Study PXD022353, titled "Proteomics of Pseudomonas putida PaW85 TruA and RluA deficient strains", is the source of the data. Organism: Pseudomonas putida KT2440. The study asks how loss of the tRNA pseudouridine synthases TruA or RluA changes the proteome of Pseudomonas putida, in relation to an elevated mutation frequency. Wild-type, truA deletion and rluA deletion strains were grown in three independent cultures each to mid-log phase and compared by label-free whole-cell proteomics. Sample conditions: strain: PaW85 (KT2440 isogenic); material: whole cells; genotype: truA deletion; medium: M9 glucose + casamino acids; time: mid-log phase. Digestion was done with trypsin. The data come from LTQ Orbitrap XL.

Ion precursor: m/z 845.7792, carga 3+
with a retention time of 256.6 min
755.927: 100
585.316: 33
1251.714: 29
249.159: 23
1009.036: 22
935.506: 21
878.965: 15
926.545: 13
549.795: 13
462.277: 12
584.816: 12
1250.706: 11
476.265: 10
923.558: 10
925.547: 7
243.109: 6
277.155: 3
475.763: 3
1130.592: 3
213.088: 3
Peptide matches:
1. YLNQFLMDPYVIDLPWPVRR (confidence 0.90)
Modifications: none; Formula: C121H179N29O29S; Calculated monoisotopic mass: 2534.3144 Da; Precursor error: +0.5 ppm; Explained intensity: 62%; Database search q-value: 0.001; Source protein: Ferrochelatase (hemH, Q88PV4); Position in protein: 25-44; Taxon: Pseudomonas putida; Order not fixed by the main ion series: Y1-L2, N3-Q4, M7-D8, P9-D13, L14-R20
Fragment ions:
m/z 923.558: y7+
m/z 462.277: y7++
m/z 755.927: y12++
m/z 878.965: y14++
m/z 935.506: y15++
m/z 1009.036: y16++
m/z 277.155: b2+
m/z 249.159: a2+
m/z 213.088: int. DP
m/z 243.109: int. NQ